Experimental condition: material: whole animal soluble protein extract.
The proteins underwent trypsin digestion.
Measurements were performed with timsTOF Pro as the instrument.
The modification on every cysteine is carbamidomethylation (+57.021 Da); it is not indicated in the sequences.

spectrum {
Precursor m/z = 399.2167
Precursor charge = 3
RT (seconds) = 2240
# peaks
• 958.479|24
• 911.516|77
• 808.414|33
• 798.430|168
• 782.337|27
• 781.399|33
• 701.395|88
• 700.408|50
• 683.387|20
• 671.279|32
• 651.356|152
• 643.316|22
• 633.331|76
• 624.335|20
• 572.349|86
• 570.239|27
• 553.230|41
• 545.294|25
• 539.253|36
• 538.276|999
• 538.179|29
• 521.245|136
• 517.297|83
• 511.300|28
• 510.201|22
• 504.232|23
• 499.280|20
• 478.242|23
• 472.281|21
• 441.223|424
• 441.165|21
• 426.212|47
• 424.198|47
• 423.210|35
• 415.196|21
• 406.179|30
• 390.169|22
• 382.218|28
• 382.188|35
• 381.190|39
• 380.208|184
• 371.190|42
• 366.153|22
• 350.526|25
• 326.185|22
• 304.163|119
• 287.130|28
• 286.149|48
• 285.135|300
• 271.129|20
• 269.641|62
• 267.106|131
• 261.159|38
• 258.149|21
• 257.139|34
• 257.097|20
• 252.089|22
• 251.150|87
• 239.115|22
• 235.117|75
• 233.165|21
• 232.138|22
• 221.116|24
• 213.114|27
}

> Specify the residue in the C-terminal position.
R = arginine.

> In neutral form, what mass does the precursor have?
1194.628 Da, where the mass equals 3 times (m/z − 1.00728).

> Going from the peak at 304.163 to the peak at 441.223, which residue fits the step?
Here the gap is 137.060, a match for histidine (H) with its residue mass of 137.059.

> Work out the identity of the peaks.
304.163,y2 +ER
441.223,y3 +H
221.116,y3 2+
538.276,y4 +P
269.641,y4 2+
651.356,y5 +L
326.185,y5 2+
798.430,y6 +F
911.516,y7 +L
285.135,b2 +FH
545.294,b4 +LF
286.149,y2-H2O
423.210,y3-H2O
424.198,y3-NH3
521.245,y4-NH3
781.399,y6-NH3
380.208,b3-H2O
257.139,a2
517.297,a4
251.150,int(HL)

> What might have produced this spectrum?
{"FHLFLPHER": "very strong, 99%"}

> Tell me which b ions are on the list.
b2 and b4.

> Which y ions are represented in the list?
y2, y3, y4, y5, y6 and y7.

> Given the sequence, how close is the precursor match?
Calculated m/z: 399.2172; error: -1.3 ppm.

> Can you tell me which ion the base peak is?
The identity of the m/z 538.276 peak is y4: the last 4 residues (PHER), charge 1+.